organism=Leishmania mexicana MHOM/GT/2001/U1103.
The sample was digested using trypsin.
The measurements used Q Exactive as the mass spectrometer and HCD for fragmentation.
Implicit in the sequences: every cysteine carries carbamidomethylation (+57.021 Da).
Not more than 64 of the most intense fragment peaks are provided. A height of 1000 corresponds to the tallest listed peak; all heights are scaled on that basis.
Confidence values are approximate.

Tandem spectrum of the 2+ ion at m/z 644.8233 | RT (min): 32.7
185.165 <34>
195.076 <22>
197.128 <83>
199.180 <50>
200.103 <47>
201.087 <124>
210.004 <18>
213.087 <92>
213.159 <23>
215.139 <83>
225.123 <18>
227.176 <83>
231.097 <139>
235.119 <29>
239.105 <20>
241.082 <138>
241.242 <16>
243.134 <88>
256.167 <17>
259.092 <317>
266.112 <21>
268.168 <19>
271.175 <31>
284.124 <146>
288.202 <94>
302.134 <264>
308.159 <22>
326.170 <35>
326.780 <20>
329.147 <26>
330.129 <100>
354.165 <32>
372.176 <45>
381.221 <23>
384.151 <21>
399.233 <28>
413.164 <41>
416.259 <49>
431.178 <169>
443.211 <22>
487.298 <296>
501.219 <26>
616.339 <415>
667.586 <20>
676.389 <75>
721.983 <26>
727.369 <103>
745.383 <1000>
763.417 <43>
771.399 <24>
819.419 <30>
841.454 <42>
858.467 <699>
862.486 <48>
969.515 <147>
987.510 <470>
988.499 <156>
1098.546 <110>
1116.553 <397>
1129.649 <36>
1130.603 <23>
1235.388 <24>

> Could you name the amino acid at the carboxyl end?
Arginine [R].

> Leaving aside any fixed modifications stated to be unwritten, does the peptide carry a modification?
Modifications to report: none.

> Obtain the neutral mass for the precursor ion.
1287.632 Da, obtained as 2 × (m/z − 1.00728).

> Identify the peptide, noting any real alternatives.
TAEEIEEAQLR 99%

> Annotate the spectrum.
m/z 288.202: y_2
m/z 416.259: y_3
m/z 487.298: y_4
m/z 616.339: y_5
m/z 745.383: y_6
m/z 858.467: y_7
m/z 987.510: y_8
m/z 1116.553: y_9
m/z 302.134: b_3
m/z 431.178: b_4
m/z 271.175: y_2-NH3
m/z 399.233: y_3-NH3
m/z 727.369: y_6-H2O
m/z 1098.546: y_9-H2O
m/z 284.124: b_3-H2O
m/z 413.164: b_4-H2O
m/z 200.103: internal AQ
m/z 201.087: internal AE
m/z 215.139: internal EI-CO
m/z 225.123: internal EI-H2O
m/z 231.097: internal EE-CO
m/z 241.082: internal EE-H2O
m/z 243.134: internal EI
m/z 259.092: internal EE
m/z 329.147: internal EAQ
m/z 330.129: internal AEE
m/z 354.165: internal EEI-H2O
m/z 372.176: internal EEI
m/z 443.211: internal AEEI
m/z 501.219: internal EEIE

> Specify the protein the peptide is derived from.
Cilia- and flagella-associated protein 45 (LMXM_10_1150, E9ANC5), residues 100 to 110.

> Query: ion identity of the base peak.
For m/z 745.383, the assignment is y_6: the last 6 residues (EEAQLR), charge 1+.